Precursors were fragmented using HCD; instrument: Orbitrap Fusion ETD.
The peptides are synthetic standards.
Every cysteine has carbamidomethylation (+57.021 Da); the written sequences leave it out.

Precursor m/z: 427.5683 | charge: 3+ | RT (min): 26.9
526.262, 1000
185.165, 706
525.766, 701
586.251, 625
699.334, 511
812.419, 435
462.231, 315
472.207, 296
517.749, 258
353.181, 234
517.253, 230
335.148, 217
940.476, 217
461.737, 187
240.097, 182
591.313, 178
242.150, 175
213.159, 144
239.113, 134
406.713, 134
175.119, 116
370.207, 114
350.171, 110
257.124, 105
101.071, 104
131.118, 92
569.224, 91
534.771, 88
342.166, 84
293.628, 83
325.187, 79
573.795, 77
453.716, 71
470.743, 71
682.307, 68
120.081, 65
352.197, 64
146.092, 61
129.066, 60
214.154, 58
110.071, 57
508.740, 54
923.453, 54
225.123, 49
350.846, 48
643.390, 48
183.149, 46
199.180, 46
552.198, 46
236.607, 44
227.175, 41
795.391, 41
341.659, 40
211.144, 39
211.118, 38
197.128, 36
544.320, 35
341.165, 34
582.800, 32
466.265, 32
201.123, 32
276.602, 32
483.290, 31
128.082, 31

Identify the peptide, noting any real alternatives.
VLQQLLNHCR - 0.99

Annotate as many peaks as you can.
* 101.071 = Q immonium
* 110.071 = H immonium
* 175.119 = y1
* 185.165 = a2
* 199.180 = internal LL-CO
* 213.159 = b2
* 214.154 = internal LQ-CO
* 227.175 = internal LL
* 236.607 = y3^2
* 242.150 = internal LQ
* 257.124 = internal QQ
* 293.628 = y4^2
* 335.148 = y2
* 341.659 = y5-NH3^2
* 350.171 = y5^2
* 370.207 = internal LQQ
* 406.713 = y6^2
* 462.231 = y7-NH3^2
* 470.743 = y7^2
* 472.207 = y3
* 483.290 = internal LQQL
* 526.262 = y8-NH3^2
* 534.771 = y8^2
* 569.224 = y4-NH3
* 582.800 = y9-NH3^2
* 586.251 = y4
* 591.313 = y9^2
* 682.307 = y5-NH3
* 699.334 = y5
* 795.391 = y6-NH3
* 812.419 = y6
* 923.453 = y7-NH3
* 940.476 = y7